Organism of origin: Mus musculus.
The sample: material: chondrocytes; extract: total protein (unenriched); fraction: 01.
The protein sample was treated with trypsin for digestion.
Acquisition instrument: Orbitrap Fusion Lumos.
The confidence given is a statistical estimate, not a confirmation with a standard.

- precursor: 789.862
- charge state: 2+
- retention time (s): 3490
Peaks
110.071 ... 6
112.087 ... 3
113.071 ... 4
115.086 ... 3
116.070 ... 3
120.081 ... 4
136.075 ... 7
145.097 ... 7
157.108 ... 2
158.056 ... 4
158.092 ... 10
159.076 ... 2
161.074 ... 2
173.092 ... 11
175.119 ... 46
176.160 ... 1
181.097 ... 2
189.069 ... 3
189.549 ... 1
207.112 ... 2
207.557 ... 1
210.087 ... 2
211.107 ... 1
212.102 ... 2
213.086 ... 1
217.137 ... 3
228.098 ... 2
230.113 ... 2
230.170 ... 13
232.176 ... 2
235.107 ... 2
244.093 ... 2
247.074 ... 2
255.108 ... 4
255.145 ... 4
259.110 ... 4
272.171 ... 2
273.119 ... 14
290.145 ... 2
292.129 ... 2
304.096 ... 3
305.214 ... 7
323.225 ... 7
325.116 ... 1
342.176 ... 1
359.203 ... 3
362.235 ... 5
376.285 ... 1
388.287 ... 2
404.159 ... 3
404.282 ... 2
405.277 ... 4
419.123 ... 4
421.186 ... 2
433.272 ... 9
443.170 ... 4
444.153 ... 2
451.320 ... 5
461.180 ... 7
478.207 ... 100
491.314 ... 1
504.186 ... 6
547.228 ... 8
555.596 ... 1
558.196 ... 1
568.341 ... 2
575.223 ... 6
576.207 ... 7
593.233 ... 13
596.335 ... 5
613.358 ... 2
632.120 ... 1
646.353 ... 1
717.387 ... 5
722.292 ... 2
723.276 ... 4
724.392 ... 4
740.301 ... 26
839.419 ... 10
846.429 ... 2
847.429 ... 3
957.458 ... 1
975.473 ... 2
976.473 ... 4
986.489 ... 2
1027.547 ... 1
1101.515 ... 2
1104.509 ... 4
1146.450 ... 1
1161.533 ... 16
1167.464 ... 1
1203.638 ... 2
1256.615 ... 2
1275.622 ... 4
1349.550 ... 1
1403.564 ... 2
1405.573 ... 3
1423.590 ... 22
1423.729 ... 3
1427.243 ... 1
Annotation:
ion	m/z
y1 +R	175.119
y2 +D	290.145
y3 +M	421.186
y4 +G	478.207
y5 +N[+0.9840]	593.233
y6 +F	740.301
y9 +YQD	1146.450
b1 +[+304.2071]-G	362.235
b2 +A	433.272
b3 +Y	596.335
b4 +Q	724.392
b5 +D	839.419
b6 +F	986.489
b7 +N[+0.9840]	1101.515
y1-H2O	157.108
y1-NH3	158.092
y2-NH3	273.119
y3-NH3	404.159
y4-NH3	461.180
y5-H2O	575.223
y5-NH3	576.207
y6-H2O	722.292
y6-NH3	723.276
a2	405.277
a3	568.341
int. GM-CO	161.074
int. GM	189.069
int. AY-CO	207.112
int. AY	235.107
int. QD	244.093
int. MD	247.074
int. YQ	292.129
int. N[+0.9840]GM	304.096
int. N[+0.9840]GMD	419.123
imm(R-NH3)	112.087
imm(F)	120.081
imm(Y)	136.075
cleaved tag	305.214
Potential peptides:
1. [+304.2071]-GAYQDFN[+0.9840]GMDR (confident)
PTMs: a TMTpro tag on the N-terminus and deamidation on N7
Molecular formula: C61[13C]7H100N16[15N]2O23S
Theoretical neutral mass: 1577.7105 Da
Explained intensity: 60%
Bonds covered: 10 of 10
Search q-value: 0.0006
Measured neutral mass: 1577.709 Da